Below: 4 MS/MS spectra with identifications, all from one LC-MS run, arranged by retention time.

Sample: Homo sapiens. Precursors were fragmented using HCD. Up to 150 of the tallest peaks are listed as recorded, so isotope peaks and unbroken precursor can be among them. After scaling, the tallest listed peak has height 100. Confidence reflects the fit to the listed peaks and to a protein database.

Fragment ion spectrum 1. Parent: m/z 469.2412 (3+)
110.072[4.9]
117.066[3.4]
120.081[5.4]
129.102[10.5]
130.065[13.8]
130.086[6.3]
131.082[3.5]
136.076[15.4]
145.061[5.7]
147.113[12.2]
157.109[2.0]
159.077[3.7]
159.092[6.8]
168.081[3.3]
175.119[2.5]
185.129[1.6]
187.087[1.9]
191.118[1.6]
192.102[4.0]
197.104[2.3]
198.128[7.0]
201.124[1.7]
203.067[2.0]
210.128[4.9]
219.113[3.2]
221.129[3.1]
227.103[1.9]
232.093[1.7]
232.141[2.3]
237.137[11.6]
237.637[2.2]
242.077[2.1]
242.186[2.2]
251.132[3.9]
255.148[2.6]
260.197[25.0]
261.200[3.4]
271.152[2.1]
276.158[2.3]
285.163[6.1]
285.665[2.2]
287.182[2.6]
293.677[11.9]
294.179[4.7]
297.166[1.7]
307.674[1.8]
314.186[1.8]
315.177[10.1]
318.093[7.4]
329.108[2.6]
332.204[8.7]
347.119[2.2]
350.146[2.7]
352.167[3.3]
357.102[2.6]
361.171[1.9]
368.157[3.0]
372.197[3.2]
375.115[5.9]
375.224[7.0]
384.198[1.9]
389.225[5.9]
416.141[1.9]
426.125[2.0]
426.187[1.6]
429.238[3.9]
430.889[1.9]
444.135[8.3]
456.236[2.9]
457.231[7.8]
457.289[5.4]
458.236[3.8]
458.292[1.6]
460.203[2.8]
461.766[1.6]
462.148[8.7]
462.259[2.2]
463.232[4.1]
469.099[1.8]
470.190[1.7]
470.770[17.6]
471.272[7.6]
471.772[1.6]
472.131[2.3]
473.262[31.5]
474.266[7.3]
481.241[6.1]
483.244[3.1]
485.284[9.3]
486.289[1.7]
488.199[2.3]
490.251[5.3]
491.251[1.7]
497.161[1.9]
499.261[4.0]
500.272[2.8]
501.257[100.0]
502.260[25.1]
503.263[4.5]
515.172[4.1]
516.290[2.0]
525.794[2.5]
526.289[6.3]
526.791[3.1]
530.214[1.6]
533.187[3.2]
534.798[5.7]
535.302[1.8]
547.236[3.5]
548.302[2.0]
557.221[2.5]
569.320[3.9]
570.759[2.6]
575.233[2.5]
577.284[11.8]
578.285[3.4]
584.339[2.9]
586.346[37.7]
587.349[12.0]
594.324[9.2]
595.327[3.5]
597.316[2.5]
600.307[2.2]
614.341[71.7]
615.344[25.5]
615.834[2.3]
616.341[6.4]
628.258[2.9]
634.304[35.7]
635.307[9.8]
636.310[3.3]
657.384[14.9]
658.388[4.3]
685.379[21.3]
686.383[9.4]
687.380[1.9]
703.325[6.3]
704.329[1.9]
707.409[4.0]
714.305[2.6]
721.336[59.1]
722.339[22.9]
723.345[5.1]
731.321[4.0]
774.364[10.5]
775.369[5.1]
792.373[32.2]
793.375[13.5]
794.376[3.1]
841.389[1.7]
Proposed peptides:
  RGTWLASGSDDLK (0.99)
Calculated monoisotopic mass: 1404.6997 Da; Bonds covered: 10 of 12
Ion assignments:
mz,ion
117.066,internal SG-CO
129.102,y1-H2O
130.086,y1-NH3
131.082,internal GT-CO
145.061,internal SG
147.113,y1
159.077,internal GT
159.092,immonium W
185.129,internal LA
197.104,b2-NH3
203.067,internal SD
232.093,internal SGS
242.186,y2-H2O
251.132,b4^2+
260.197,y2
261.200,y2 isotope
287.182,a3
297.166,b3-H2O
307.674,b5^2+
315.177,b3
318.093,internal SDD
347.119,internal SGSD
352.167,y7-H2O^2+
361.171,y7^2+
375.115,internal GSDD
375.224,y3
473.262,a4
474.266,a4 isotope
483.244,b4-H2O
490.251,y4
491.251,y4 isotope
501.257,b4
502.260,b4 isotope
503.263,b4 2nd isotope
577.284,y5
578.285,y5 isotope
586.346,a5
587.349,a5 isotope
597.316,b5-NH3
614.341,b5
615.344,b5 isotope
634.304,y6
635.307,y6 isotope
636.310,y6 2nd isotope
657.384,a6
658.388,a6 isotope
685.379,b6
686.383,b6 isotope
703.325,y7-H2O
704.329,y7-H2O isotope
721.336,y7
722.339,y7 isotope
723.345,y7 2nd isotope
774.364,y8-H2O
775.369,y8-H2O isotope
792.373,y8
793.375,y8 isotope
794.376,y8 2nd isotope

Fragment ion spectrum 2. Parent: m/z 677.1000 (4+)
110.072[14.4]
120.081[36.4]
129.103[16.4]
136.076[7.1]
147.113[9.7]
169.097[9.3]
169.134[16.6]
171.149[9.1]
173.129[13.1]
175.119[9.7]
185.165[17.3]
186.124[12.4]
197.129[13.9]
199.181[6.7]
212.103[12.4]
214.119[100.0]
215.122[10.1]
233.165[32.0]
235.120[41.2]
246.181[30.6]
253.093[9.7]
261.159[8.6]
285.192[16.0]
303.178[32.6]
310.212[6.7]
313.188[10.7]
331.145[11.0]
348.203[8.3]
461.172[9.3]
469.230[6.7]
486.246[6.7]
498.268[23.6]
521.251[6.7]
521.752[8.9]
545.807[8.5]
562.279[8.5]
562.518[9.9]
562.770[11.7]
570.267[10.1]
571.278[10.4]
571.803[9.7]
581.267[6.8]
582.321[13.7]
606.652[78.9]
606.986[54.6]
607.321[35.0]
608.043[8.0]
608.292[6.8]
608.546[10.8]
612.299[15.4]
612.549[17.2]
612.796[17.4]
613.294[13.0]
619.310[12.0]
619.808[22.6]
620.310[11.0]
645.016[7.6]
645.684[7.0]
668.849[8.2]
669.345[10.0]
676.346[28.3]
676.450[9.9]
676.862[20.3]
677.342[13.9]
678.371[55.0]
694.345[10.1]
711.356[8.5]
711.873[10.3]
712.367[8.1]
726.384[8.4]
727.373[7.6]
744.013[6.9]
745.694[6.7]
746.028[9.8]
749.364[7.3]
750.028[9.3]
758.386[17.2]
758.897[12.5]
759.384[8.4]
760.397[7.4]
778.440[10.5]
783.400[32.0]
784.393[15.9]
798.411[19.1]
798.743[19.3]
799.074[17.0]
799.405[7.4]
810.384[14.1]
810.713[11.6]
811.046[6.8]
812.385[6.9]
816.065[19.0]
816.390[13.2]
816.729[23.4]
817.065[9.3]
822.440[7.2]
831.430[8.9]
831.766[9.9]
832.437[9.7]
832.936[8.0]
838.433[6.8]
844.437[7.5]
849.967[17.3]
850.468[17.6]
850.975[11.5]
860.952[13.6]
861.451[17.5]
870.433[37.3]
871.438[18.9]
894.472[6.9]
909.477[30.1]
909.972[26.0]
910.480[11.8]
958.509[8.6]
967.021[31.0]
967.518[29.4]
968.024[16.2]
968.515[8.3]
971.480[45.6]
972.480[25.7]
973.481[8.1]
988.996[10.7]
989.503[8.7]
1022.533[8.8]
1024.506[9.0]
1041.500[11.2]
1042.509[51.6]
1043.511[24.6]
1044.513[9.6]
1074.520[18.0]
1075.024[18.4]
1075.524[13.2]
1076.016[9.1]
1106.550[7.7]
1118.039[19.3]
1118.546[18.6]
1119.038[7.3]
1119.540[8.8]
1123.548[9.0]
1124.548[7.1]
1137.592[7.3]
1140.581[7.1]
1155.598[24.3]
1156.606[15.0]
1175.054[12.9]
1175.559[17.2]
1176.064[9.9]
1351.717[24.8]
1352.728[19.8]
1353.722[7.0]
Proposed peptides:
  GVVN(+0.98)C(+57.02)LEPHPHLPVLATSGLDHDVK (0.98)
Calculated monoisotopic mass: 2704.3643 Da; Bonds covered: 12 of 24
Ion assignments:
mz,ion
110.072,immonium H
129.103,a2
147.113,y1
246.181,y2
310.212,internal LPV
348.203,internal PHL
469.230,internal PHPH
486.246,y9^2+
498.268,y4
645.016,y18^3+
726.384,y6
783.400,y7
832.437,b15^2+
832.936,b15^2+ isotope
849.967,y16^2+
850.468,y16^2+ isotope
850.975,y16^2+ 2nd isotope
870.433,y8
871.438,y8 isotope
909.477,b17-H2O^2+
909.972,b17-H2O^2+ isotope
910.480,b17-H2O^2+ 2nd isotope
958.509,y18-NH3^2+
967.021,y18^2+
967.518,y18^2+ isotope
968.024,y18^2+ 2nd isotope
971.480,y9
972.480,y9 isotope
973.481,y9 2nd isotope
1022.533,y19-H2O^2+
1024.506,y10-H2O
1042.509,y10
1043.511,y10 isotope
1044.513,y10 2nd isotope
1137.592,y11-H2O
1155.598,y11
1156.606,y11 isotope
1351.717,y13
1352.728,y13 isotope
1353.722,y13 2nd isotope

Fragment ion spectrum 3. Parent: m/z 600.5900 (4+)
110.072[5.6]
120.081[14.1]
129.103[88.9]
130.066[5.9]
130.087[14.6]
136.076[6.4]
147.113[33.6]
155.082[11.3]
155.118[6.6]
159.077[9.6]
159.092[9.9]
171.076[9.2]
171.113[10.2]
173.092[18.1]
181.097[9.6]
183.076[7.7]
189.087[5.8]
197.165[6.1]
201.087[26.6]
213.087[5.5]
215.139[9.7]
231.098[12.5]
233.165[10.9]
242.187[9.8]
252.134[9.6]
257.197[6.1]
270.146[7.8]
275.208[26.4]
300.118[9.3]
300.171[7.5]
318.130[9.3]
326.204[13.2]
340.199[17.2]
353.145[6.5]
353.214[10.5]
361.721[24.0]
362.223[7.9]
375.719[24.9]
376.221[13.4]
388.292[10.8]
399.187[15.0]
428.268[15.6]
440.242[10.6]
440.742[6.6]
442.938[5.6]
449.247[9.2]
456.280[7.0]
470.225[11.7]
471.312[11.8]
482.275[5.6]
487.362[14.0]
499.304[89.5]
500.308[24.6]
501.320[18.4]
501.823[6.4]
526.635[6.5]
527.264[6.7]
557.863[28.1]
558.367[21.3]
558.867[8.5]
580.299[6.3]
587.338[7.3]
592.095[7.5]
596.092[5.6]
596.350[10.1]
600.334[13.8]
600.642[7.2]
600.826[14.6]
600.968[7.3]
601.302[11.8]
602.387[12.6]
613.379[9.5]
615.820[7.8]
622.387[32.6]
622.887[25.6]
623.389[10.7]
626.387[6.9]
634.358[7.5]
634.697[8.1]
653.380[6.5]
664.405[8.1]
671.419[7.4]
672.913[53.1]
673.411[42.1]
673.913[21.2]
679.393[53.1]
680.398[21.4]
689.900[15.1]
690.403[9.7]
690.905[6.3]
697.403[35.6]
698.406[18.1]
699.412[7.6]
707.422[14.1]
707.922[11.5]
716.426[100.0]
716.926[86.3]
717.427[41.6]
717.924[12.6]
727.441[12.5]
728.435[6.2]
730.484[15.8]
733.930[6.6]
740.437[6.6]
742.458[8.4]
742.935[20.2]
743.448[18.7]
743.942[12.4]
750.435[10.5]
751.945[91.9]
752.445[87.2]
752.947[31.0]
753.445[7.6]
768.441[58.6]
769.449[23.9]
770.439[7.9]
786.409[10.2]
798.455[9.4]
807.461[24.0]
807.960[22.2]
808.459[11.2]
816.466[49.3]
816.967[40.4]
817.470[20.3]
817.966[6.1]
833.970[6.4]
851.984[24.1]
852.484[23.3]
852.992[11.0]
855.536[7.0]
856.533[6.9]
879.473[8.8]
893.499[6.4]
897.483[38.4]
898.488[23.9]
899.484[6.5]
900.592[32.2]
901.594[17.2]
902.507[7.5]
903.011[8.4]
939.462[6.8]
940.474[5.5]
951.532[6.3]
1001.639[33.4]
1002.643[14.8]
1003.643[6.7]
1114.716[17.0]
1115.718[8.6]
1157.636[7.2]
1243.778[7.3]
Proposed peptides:
  KIWAPTAEASTELTGLKDVIKK (0.90)
Calculated monoisotopic mass: 2398.3472 Da; Bonds covered: 19 of 21
Ion assignments:
mz,ion
129.103,y1-H2O
130.087,y1-NH3
147.113,y1
155.082,internal TA-H2O
159.077,internal AS
159.092,immonium W
171.076,internal ST-H2O
171.113,internal GL
173.092,internal TA
183.076,internal AE-H2O
189.087,internal ST
201.087,internal AE
213.087,internal TE-H2O
215.139,internal LT
231.098,internal TE
242.187,b2
252.134,internal APT-H2O
257.197,y2-H2O
270.146,internal APT
275.208,y2
300.118,internal STE-H2O
300.171,internal IW
318.130,internal STE
340.199,b6-H2O^2+
375.719,b7-H2O^2+
376.221,b7-H2O^2+ isotope
388.292,y3
399.187,internal PTAE
428.268,b3
440.242,b8-H2O^2+
440.742,b8-H2O^2+ isotope
449.247,b8^2+
456.280,internal LKDV
470.225,internal PTAEA
471.312,a4
482.275,b4-NH3
487.362,y4
499.304,b4
500.308,b4 isotope
501.320,y9^2+
501.823,y9^2+ isotope
557.863,y10^2+
558.367,y10^2+ isotope
558.867,y10^2+ 2nd isotope
596.092,parent-H2O^4+
602.387,y5
613.379,y11-H2O^2+
622.387,y11^2+
622.887,y11^2+ isotope
623.389,y11^2+ 2nd isotope
634.358,y18^3+
634.697,y18^3+ isotope
672.913,y12^2+
673.411,y12^2+ isotope
673.913,y12^2+ 2nd isotope
679.393,b6-H2O
680.398,b6-H2O isotope
697.403,b6
698.406,b6 isotope
699.412,b6 2nd isotope
707.422,y13-H2O^2+
707.922,y13-H2O^2+ isotope
716.426,y13^2+
716.926,y13^2+ isotope
717.427,y13^2+ 2nd isotope
717.924,y13^2+ 3rd isotope
730.484,y6
742.935,y14-H2O^2+
750.435,b7-H2O
751.945,y14^2+
752.445,y14^2+ isotope
752.947,y14^2+ 2nd isotope
753.445,y14^2+ 3rd isotope
768.441,b7
769.449,b7 isotope
807.461,y15-H2O^2+
807.960,y15-H2O^2+ isotope
808.459,y15-H2O^2+ 2nd isotope
816.466,y15^2+
816.967,y15^2+ isotope
817.470,y15^2+ 2nd isotope
817.966,y15^2+ 3rd isotope
851.984,y16^2+
852.484,y16^2+ isotope
852.992,y16^2+ 2nd isotope
879.473,b8-H2O
893.499,y17-H2O^2+
897.483,b8
898.488,b8 isotope
899.484,b8 2nd isotope
900.592,y8
901.594,y8 isotope
902.507,y17^2+
903.011,y17^2+ isotope
1001.639,y9
1002.643,y9 isotope
1003.643,y9 2nd isotope
1114.716,y10
1115.718,y10 isotope

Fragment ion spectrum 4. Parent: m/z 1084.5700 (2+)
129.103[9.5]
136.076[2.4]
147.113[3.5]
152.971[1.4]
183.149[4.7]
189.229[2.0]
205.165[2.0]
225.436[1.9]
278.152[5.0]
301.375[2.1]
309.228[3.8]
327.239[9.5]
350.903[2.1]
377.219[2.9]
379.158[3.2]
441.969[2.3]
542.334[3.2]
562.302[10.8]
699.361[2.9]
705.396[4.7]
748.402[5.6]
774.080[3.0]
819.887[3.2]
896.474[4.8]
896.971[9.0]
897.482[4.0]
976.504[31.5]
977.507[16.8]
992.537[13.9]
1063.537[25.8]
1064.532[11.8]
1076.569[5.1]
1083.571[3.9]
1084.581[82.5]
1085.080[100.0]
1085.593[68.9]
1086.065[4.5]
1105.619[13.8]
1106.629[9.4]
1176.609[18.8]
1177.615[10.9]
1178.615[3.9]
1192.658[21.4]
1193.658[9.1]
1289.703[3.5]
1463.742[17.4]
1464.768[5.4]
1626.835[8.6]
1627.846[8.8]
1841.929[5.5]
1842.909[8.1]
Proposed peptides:
  KVVSQYSSLLSPMSVNAVMK (0.90)
Calculated monoisotopic mass: 2167.1381 Da; Bonds covered: 12 of 19
Ion assignments:
mz,ion
129.103,y1-H2O
136.076,immonium Y
147.113,y1
278.152,y2
309.228,b3-H2O
327.239,b3
377.219,y3
542.334,b5
562.302,y5
705.396,b6
748.402,y7
896.474,b17^2+
896.971,b17^2+ isotope
976.504,y9
977.507,y9 isotope
992.537,b9
1063.537,y10
1064.532,y10 isotope
1084.581,parent^2+
1085.080,parent^2+ isotope
1105.619,b10
1106.629,b10 isotope
1176.609,y11
1177.615,y11 isotope
1178.615,y11 2nd isotope
1192.658,b11
1193.658,b11 isotope
1289.703,b12
1463.742,y14
1626.835,y15
1627.846,y15 isotope
1841.929,y17